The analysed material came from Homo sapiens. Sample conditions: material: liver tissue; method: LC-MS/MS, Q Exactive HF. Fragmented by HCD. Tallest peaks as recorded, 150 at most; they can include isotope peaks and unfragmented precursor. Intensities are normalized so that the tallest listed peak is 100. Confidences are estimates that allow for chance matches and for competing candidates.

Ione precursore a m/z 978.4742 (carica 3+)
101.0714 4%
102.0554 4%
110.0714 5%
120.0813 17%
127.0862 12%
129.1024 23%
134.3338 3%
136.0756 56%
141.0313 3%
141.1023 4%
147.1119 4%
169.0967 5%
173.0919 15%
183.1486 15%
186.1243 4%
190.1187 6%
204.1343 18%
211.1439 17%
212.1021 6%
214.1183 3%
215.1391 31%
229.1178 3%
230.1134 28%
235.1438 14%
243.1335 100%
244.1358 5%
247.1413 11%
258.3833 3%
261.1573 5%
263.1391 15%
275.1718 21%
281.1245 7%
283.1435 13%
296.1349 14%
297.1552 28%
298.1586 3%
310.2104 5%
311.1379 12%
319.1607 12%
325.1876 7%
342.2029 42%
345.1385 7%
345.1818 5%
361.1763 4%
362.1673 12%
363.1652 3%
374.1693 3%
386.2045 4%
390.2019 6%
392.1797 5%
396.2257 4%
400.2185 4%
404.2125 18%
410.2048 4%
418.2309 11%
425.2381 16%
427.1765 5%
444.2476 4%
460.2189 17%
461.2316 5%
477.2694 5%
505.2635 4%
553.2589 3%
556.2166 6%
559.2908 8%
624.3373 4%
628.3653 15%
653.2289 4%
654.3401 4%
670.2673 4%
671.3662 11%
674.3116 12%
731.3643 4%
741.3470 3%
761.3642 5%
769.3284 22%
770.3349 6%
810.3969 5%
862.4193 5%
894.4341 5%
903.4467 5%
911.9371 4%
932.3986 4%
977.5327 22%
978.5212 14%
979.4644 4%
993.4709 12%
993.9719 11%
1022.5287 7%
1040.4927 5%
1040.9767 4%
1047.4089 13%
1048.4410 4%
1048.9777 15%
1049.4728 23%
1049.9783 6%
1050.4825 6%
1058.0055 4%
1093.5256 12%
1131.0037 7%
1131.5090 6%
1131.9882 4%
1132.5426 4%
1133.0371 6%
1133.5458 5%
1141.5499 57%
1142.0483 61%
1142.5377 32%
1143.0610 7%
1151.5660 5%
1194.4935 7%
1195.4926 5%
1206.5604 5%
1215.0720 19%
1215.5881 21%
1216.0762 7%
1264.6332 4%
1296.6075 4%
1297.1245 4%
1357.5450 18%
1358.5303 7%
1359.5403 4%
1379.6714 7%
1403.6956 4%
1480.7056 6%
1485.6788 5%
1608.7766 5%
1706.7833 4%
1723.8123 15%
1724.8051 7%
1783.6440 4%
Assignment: LEVYFPAQYVDQTDLEKYNNVEAGK - secure, 99%
Modifications: none; Molecular formula: C133H197N31O44; Matched intensity: 62%; Bond coverage: 19 of 24; From protein: Hydroxymethylglutaryl-CoA synthase, mitochondrial (HMGCS2, P54868); Species: Homo sapiens; Observed mass: 2932.401 Da
What each peak is: 101.0714 = imm(Q), 102.0554 = imm(E), 120.0813 = imm(F), 129.1024 = y1-H2O, 136.0756 = imm(Y), 141.1023 = int PA-CO, 147.1119 = y1, 169.0967 = int PA, 186.1243 = y2-H2O, 204.1343 = y2, 212.1021 = int QT-H2O, 214.1183 = int NV, 215.1391 = a2, 229.1178 = int EV, 230.1134 = int QT, 235.1438 = int VY-CO, 243.1335 = b2, 244.1358 = b2 13C, 263.1391 = int VY, 275.1718 = y3, 283.1435 = int YF-CO, 297.1552 = int PAQ, 298.1586 = int PAQ 13C, 311.1379 = int YF, 342.2029 = b3, 345.1385 = int DQT, 363.1652 = int AQY, 374.1693 = int EVY-H2O, 386.2045 = y4-H2O, 392.1797 = int EVY, 404.2125 = y4, 410.2048 = int VYF, 460.2189 = int PAQY, 477.2694 = a4, 505.2635 = b4, 674.3116 = int PAQYVD, 731.3643 = y7, 862.4193 = y15++, 894.4341 = y8, 903.4467 = y16-NH3++, 911.9371 = y16++, 993.4709 = y17++, 993.9719 = y17++ 13C, 1022.5287 = y9, 1048.9777 = y18-NH3++, 1049.4728 = y18-NH3++ 13C, 1049.9783 = y18-NH3++ 13C2, 1050.4825 = y18-NH3++ 13C3, 1093.5256 = b9-H2O, 1132.5426 = y20-H2O++, 1133.0371 = y20-NH3++, 1133.5458 = y20-NH3++ 13C, 1141.5499 = y20++, 1142.0483 = y20++ 13C, 1151.5660 = y10, 1206.5604 = y21-NH3++, 1215.0720 = y21++, 1264.6332 = y11, 1296.6075 = y22++, 1379.6714 = y12, 1480.7056 = y13, 1608.7766 = y14, 1706.7833 = y15-NH3, 1723.8123 = y15, 1724.8051 = y15 13C